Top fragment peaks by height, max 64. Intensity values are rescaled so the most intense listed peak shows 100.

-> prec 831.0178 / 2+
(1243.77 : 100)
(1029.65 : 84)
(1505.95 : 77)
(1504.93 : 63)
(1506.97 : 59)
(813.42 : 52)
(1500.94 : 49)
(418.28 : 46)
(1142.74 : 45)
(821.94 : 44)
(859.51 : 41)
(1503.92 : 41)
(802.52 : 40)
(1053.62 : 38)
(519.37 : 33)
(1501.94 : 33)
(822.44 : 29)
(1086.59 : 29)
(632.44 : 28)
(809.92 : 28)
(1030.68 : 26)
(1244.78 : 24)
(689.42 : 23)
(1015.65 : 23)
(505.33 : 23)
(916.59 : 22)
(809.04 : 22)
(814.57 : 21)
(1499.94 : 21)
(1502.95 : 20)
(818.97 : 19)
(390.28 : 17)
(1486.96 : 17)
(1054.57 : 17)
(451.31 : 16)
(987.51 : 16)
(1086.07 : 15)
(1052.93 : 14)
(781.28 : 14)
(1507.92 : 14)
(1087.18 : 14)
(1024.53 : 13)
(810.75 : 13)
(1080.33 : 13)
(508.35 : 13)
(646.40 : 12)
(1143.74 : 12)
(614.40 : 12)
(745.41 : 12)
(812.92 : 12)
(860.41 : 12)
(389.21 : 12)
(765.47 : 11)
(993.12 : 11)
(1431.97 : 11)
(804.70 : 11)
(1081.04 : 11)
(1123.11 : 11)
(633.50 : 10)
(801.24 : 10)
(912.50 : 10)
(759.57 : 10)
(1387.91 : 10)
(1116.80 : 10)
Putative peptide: (+304.21)-LTLGINVTSIAVR - confident, 99%
Modifications: a TMTpro tag on the N-terminus; Formula: C68[13C]7H134N18[15N]2O21; Precursor error: +0.2 ppm; Explained intensity: 43%; Bond coverage: 10 of 12; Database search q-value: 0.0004; From protein: E3 ubiquitin-protein ligase MSL2 (MSL2, Q9HCI7); Position in protein: 525-537; Residues whose order the peaks leave open: S9-A11
Assigned peaks:
390.28: a_1
418.28: b_1
519.37: b_2
614.40: b_3-18
632.44: b_3
633.50: b_3 M+1
646.40: y_6
689.42: b_4
745.41: y_7
802.52: b_5
821.94: p-18(2+)
859.51: y_8
860.41: y_8 M+1
916.59: b_6
1015.65: b_7
1029.65: y_10
1030.68: y_10 M+1
1116.80: b_8
1142.74: y_11
1143.74: y_11 M+1
1243.77: y_12
1244.78: y_12 M+1
1387.91: b_11
1486.96: b_12

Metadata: Organism(s): Homo sapiens. Sample details: strain: Ramos; material: cells; extract: streptavidin enrichment of probe-labelled proteins (protein-directed ABPP); method: TMT multiplex, MS3, Orbitrap; multiplexed conditions: DMSO or competitors FWG-1A, FWG-1B, FWG-2A, FWG-2B (50 µM, 3 h) followed by alkyne probes FWG-3A, FWG-3B, FWG-4A, FWG-4B (10 µM, 1 h); fraction: 01. The peptides result from digestion with trypsin. How were the ions fragmented? By CID. The fragment scans are low resolution (about ±0.5 m/z).